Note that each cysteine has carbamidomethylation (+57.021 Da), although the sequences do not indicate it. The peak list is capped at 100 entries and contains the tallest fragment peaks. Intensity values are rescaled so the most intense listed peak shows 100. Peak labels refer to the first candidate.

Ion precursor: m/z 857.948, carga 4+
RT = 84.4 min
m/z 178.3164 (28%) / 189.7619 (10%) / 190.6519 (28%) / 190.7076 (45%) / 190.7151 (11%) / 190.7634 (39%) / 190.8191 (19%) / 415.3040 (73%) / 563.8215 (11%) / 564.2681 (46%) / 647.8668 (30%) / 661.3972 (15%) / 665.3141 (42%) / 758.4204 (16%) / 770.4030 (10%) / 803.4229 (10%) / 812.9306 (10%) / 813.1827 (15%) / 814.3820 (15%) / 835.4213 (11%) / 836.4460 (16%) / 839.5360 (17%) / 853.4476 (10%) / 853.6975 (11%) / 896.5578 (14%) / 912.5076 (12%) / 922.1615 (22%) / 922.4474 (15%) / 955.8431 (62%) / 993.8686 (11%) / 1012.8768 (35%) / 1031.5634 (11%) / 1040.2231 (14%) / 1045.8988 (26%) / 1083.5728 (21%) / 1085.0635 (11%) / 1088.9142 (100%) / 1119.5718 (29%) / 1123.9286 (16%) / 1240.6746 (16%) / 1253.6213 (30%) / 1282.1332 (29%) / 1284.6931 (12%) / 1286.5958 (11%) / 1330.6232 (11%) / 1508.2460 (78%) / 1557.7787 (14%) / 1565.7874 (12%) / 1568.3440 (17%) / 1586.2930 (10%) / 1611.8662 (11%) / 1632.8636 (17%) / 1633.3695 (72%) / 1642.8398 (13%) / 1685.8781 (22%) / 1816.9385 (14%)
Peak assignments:
564.2681 → y5
665.3141 → y6
835.4213 → y8
922.4474 → y9
1253.6213 → y25^2
1282.1332 → y26^2
1565.7874 → y31^2
1508.2460 → z30^2
1557.7787 → z31^2
1586.2930 → z32^2
1642.8398 → z33^2
770.4030 → b23^3
803.4229 → b24^3
836.4460 → b25^3
922.1615 → b28^3
955.8431 → b29^3
1040.2231 → b32^3
415.3040 → c4
563.8215 → c11^2
647.8668 → c13^2
993.8686 → c30^3
1012.8768 → c31^3
1568.3440 → c32^2
1045.8988 → c32^3
1632.8636 → c33^2
1088.9142 → c33^3
853.4476 → parent-H2O^4
853.6975 → parent-NH3^4
Possible identities:
- KLGVRPSQGGEAPREVTSDSGSIVVSGLTPGVEY, 0.99
Mods: none; Bonds covered: 18 of 33; Source protein: Fibronectin (FN1, P02751); Residues: 1116-1149; Species: Homo sapiens; Neutral mass: 3427.763 Da; Order taken from the database: R5-Q8, G10-E11, A12-P13, R14-I23, G27-L28

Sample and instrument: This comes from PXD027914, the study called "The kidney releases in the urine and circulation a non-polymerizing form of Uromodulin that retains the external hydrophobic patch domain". The sample originates from Homo sapiens. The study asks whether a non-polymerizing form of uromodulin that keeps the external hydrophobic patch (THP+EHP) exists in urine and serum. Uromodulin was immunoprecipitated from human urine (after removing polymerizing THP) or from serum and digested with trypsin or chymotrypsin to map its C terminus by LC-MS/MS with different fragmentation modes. The sample: method: Orbitrap Fusion Lumos, chymotrypsin digest, EThcD. enzyme=chymotrypsin. Acquired with EThcD fragmentation.